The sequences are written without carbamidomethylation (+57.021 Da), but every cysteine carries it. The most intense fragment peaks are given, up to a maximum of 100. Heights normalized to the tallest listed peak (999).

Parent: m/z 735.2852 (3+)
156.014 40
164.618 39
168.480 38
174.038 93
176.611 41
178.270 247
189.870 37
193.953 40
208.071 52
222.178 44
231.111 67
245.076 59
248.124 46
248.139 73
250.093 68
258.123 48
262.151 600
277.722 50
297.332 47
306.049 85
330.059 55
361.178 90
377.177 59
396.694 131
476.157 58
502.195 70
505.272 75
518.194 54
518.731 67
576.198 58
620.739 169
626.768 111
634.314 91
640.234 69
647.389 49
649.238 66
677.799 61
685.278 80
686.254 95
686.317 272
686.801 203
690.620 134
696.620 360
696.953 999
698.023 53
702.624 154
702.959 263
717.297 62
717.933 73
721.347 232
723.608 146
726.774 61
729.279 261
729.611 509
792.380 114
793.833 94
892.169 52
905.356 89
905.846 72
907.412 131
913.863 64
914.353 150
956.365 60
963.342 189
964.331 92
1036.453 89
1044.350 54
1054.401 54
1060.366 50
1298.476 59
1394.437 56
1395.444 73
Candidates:
1. QFEDHQS[Phospho]SEEDASEKDSR, probability 85%
2. QFEDHQSS[Phospho]EEDASEKDSR, probability 10%
Modified residues: phosphorylation on S7; Elemental formula: C84H127N26O42P; Error: -0.0 ppm; Share of listed intensity explained: 42%; Neutral mass: 2202.834 Da; Residues the ladder does not order: Q1-S7, S8-E9, S17-R18
Peaks accounted for for the leading candidate: 262.15 -> y2, 729.61 -> prec-NH3(3+), 702.96 -> prec-H3PO4(3+) M+1, 729.28 -> prec-H2O(3+), 721.35 -> y6, 963.34 -> b16-NH3(2+), 702.62 -> prec-H3PO4(3+), 907.41 -> y8, 396.69 -> y7(2+), 792.38 -> y7, 626.77 -> y11(2+), 793.83 -> y14-H3PO4(2+), 634.31 -> y5, 361.18 -> y6(2+), 1036.45 -> y9, 505.27 -> y4, 1395.44 -> b11-NH3, 248.14 -> a2, 502.20 -> b4-H2O, 640.23 -> b5-NH3, 518.73 -> y9(2+), 245.08 -> internal ED, 377.18 -> y3, 258.12 -> b2-H2O

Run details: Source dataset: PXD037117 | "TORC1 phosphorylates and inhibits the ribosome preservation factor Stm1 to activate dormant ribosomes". Species in the dataset: Saccharomyces cerevisiae and Homo sapiens. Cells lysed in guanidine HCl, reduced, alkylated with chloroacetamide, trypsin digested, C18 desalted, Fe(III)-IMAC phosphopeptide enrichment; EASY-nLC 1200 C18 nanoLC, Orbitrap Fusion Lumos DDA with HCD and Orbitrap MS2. Recorded for this sample: extract: phosphopeptides (Fe(III)-IMAC enrichment). The mass spectrometer was Orbitrap Fusion Lumos.